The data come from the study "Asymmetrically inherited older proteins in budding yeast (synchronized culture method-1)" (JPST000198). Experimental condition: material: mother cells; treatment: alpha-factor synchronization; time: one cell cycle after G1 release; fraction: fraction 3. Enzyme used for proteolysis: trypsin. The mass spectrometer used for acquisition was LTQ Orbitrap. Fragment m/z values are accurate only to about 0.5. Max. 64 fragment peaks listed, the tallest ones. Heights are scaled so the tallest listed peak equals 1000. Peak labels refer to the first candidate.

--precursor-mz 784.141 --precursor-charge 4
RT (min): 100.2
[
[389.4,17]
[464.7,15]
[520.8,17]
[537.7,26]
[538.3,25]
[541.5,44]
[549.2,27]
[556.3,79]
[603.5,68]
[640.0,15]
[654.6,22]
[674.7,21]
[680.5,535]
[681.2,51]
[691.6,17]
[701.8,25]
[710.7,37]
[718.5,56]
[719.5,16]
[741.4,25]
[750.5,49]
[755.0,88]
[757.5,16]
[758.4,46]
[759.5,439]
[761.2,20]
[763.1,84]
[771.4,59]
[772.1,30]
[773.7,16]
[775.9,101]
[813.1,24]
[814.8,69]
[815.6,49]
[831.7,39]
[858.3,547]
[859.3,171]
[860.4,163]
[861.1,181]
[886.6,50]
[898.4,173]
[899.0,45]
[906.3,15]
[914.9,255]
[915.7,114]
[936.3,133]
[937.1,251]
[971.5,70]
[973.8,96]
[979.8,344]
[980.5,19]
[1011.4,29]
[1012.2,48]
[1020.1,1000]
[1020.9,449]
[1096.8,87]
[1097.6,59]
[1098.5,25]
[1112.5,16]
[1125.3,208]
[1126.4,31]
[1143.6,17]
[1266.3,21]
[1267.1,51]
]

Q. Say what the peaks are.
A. y5 at 603.5, y6 at 718.5, y7 at 831.7, y14++ at 858.3, y15++ at 914.9, b5 at 556.3, b7 at 758.4, b8 at 886.6, b10 at 1096.8, b10++ at 549.2, b13++ at 710.7, b22++ at 1266.3, b5-H2O at 538.3, y6 iso1 at 719.5, b10 iso1 at 1097.6

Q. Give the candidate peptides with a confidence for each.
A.
  TPEDISDKPLPLLSSFEWC(cam)SIDVDNKK | almost certain

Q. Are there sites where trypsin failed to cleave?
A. Uncut after K26; total 1.

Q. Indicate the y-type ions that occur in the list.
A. y5, y6, y7, y14 and y15.

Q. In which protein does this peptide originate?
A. Glycylpeptide N-tetradecanoyltransferase (NMT1, P14743), residues 64 to 90.